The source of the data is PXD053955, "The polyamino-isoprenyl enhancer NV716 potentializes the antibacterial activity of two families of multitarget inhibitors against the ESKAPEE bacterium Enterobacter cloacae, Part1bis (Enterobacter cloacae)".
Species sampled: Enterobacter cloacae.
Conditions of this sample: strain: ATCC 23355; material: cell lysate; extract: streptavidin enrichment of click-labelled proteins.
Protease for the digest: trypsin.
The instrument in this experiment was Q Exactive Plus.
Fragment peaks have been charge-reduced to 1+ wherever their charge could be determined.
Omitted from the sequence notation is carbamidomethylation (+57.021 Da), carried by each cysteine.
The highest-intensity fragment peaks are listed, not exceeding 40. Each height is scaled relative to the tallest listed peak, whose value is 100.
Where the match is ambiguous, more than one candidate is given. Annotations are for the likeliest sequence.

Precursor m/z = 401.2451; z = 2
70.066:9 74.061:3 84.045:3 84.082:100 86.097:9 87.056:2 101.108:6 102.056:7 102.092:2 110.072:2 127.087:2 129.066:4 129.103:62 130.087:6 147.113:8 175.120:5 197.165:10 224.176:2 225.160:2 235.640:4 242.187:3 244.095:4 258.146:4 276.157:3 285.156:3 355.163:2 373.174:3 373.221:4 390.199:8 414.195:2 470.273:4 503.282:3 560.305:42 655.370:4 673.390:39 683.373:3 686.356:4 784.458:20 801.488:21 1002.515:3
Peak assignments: 147.113 [y1 +K], 276.157 [y2 +E], 390.199 [y3 +N], 503.282 [y4 +L], 560.305 [y5 +G], 673.390 [y6 +L], 242.187 [b2 +KL], 129.103 [y1-H2O], 130.087 [y1-NH3], 258.146 [y2-H2O], 373.174 [y3-NH3], 224.176 [b2-H2O], 225.160 [b2-NH3], 101.108 [a1], 801.488 [prec], 285.156 [int. GLN], 84.045 [imm(E-H2O)], 84.082 [imm(K-NH3)], 86.097 [imm(L/I)], 87.056 [imm(N)], 102.056 [imm(E)]
Peptide call: KLGLNEK
Match probability: 99%
Modified residues: none; Elemental formula: C35H64N10O11; Precursor error: +0.1 ppm; Cleavages seen: 6 of 6; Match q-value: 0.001; Order not shown by the fragments: none